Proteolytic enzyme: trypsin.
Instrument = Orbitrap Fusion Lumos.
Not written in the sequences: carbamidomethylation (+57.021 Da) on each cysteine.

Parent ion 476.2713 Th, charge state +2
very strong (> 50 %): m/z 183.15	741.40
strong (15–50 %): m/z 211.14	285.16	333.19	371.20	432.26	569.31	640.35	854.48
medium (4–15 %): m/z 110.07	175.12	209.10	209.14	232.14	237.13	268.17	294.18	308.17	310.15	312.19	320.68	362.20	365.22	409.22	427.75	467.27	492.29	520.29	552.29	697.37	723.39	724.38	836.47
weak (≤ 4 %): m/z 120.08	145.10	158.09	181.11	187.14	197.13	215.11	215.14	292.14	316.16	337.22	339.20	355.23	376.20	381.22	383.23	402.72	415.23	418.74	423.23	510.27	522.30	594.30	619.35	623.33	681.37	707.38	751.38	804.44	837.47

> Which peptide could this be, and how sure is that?
PLTAHVTGR 99%

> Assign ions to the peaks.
{"imm. H": 110.07, "y1-NH3": 158.09, "y1": 175.12, "internal AH-CO": 181.11, "a2": 183.15, "internal LT-CO": 187.14, "internal LT-H2O": 197.13, "internal AH": 209.10, "internal HV-CO": 209.14, "b2": 211.14, "y2-NH3": 215.11, "internal LT": 215.14, "y2": 232.14, "internal HV": 237.13, "y5(2+)": 285.16, "internal TAH-H2O": 292.14, "b3-H2O": 294.18, "internal AHV": 308.17, "internal TAH": 310.15, "b3": 312.19, "y3-NH3": 316.16, "y6(2+)": 320.68, "y3": 333.19, "a4": 355.23, "y7-H2O(2+)": 362.20, "b4-H2O": 365.22, "y7(2+)": 371.20, "b4": 383.23, "internal TAHV": 409.22, "y4-NH3": 415.23, "y8-H2O(2+)": 418.74, "internal LTAH": 423.23, "y8(2+)": 427.75, "y4": 432.26, "p-H2O(2+)": 467.27, "a5": 492.29, "b5": 520.29, "y5-NH3": 552.29, "y5": 569.31, "b6": 619.35, "y6-NH3": 623.33, "y6": 640.35, "y7-H2O": 723.39, "y7-NH3": 724.38, "y7": 741.40, "y8-H2O": 836.47, "y8-NH3": 837.47, "y8": 854.48}

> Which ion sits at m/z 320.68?
Ion: y6(2+). m/z: 320.68. Corresponds to the last 6 residues (AHVTGR), charge 2+.

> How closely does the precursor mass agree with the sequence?
By calculation the m/z is 476.2722, which means an error of -1.8 ppm.

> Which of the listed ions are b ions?
b2, b3, b4, b5 and b6.